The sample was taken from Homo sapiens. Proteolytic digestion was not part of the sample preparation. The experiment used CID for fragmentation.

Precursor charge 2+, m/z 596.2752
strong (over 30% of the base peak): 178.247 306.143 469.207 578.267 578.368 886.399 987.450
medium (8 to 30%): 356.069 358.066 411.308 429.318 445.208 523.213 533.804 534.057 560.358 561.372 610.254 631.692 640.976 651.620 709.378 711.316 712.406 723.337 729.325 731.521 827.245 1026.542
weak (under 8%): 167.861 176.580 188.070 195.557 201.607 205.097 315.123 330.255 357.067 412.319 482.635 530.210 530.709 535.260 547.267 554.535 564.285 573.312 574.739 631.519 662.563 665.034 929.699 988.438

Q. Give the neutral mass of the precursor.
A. Multiplying (m/z − 1.00728) by 2 gives a neutral mass of 1190.536 Da.

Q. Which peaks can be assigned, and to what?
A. 205.10: y1; 306.14: y2; 445.21: b4-18; 469.21: y3; 564.29: y4-18; 610.25: b5; 711.32: y5-18; 723.34: b6; 729.33: y5; 886.40: b7; 987.45: b8

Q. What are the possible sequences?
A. {"EYAVM(ox)LYTW": "confident"}

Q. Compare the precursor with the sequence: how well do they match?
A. Error in ppm: +3.4 (calculated m/z 596.2732).